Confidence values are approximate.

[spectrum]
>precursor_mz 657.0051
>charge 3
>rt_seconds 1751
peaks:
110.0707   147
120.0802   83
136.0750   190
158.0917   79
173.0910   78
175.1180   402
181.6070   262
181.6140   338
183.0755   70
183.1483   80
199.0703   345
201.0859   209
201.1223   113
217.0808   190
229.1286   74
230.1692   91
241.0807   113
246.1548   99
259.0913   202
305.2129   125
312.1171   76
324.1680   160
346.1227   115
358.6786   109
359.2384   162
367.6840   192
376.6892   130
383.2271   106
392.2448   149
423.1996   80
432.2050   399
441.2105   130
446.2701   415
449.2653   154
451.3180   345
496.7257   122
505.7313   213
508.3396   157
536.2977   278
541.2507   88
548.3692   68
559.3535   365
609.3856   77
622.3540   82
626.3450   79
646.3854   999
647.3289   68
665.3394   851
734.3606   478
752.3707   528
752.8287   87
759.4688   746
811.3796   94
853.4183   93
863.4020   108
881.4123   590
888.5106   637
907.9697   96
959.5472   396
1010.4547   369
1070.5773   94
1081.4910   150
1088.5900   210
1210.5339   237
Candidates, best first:
#1 (+304.21)-SGSESEEAELSLSLAR (99%)
Modified residues: a TMTpro tag on the N-terminus
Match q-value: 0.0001
From protein: LysM and putative peptidoglycan-binding domain-containing protein 2 (LYSMD2, Q8IV50)
Position in protein: 31-46
Order taken from the database: none
Assignments:
m/z 646.3854: y6
m/z 665.3394: b4
m/z 759.4688: y7
m/z 888.5106: y8
m/z 881.4123: b6
m/z 752.3707: b5
m/z 734.3606: b5-H2O
m/z 446.2701: y4
m/z 175.1180: y1
m/z 959.5472: y9
m/z 1010.4547: b7
m/z 559.3535: y5
m/z 199.0703: int(SE-H2O)
m/z 536.2977: b3
m/z 1210.5339: b9
m/z 1088.5900: y10
m/z 201.0859: int(EA)
m/z 259.0913: int(EE)
m/z 217.0808: int(SE)
m/z 359.2384: y3
m/z 449.2653: b2
m/z 1081.4910: b8
m/z 392.2448: b1
m/z 305.2129: whole tag
m/z 346.1227: int(ESE)
m/z 241.0807: int(EE-H2O)
m/z 201.1223: int(LS)
m/z 863.4020: b6-H2O
m/z 246.1548: y2
m/z 1070.5773: y10-H2O
m/z 853.4183: a6
m/z 158.0917: y1-NH3
m/z 173.0910: int(EA-CO)
m/z 229.1286: y2-NH3
m/z 183.0755: int(EA-H2O)
m/z 647.3289: b4-H2O

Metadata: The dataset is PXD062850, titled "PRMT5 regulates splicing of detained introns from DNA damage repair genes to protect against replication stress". The sample was obtained from Homo sapiens. Experimental condition: material: Merkel cell carcinoma cells. The peptides come from proteins digested with trypsin. Spectra were recorded on Orbitrap Eclipse using HCD fragmentation.